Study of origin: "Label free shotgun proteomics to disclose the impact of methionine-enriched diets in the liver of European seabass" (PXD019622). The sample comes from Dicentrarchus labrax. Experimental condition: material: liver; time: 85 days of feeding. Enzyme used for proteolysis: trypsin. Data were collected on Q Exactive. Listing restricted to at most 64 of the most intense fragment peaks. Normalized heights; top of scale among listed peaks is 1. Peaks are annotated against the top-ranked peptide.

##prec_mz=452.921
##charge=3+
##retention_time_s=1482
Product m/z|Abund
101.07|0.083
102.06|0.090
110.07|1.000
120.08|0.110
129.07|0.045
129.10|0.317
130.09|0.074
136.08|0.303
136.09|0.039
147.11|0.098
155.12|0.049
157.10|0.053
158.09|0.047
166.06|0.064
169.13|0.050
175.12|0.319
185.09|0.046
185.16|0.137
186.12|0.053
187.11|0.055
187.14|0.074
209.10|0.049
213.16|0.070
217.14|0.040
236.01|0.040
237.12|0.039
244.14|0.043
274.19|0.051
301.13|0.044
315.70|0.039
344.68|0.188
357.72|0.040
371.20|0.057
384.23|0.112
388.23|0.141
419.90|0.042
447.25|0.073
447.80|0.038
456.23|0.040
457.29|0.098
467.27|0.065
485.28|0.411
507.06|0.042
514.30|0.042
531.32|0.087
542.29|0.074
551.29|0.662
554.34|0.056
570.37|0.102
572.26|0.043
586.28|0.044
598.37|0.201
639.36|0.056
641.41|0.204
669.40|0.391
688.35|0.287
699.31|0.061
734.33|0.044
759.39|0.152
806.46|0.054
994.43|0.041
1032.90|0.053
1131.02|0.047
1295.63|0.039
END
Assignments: {"H immonium": 110.07, "Y immonium": 136.08, "y1-NH3": 158.09, "y1": 175.12, "internal-AH": 209.10, "y2": 274.19, "internal-HY": 301.13, "y5++": 344.68, "y3-NH3": 371.20, "b3": 384.23, "y3": 388.23, "precursor-NH3+++": 447.25, "a4": 457.29, "b4-H2O": 467.27, "b4": 485.28, "b9++": 542.29, "y4": 551.29, "a5": 570.37, "b5": 598.37, "a6": 641.41, "b6": 669.40, "y5": 688.35, "y6": 759.39, "b7": 806.46}
Possible peptides:
1. RLNTLAHYNVR, 65%
2. RINTLAHYNVR, 30%
Precursor neutral mass: 1355.741 Da